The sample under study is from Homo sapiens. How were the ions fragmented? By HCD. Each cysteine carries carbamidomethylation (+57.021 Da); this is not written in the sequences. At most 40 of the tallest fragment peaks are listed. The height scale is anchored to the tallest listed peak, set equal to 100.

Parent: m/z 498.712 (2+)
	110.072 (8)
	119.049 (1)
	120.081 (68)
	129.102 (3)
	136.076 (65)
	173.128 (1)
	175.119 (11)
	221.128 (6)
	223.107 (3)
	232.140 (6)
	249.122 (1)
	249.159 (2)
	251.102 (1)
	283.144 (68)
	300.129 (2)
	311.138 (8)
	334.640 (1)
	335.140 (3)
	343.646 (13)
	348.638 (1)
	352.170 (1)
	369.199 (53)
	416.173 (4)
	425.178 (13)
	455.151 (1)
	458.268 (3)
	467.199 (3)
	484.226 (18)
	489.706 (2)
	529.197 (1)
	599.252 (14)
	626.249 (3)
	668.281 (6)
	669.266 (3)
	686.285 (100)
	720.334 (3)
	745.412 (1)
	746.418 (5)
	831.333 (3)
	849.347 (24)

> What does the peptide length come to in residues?
8 amino acid residues.

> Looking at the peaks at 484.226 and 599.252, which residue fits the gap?
Between the peaks lies a gap of 115.026, matching aspartate (D), for which the residue mass is 115.027.

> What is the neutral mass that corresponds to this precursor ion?
By the relation M = (m/z − 1.00728) × 2, M is 995.409 Da.

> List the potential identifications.
FYSDDHGR 99%

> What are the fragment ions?
110.072 → imm H
120.081 → imm F
136.076 → imm Y
175.119 → y1
223.107 → int. YS-CO
232.140 → y2
251.102 → int. YS
283.144 → a2
300.129 → y5 2+
311.138 → b2
334.640 → y6-H2O 2+
343.646 → y6 2+
352.170 → y3-NH3
369.199 → y3
416.173 → y7-H2O 2+
425.178 → y7 2+
455.151 → int. SDDH
467.199 → y4-NH3
484.226 → y4
489.706 → precursor-H2O 2+
599.252 → y5
686.285 → y6
831.333 → y7-H2O
849.347 → y7

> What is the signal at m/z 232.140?
m/z 232.140 corresponds to y2, i.e. the last 2 residues (GR), charge 1+.

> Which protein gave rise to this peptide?
Sialidase-4 (NEU4, Q8WWR8), residues 200 to 207.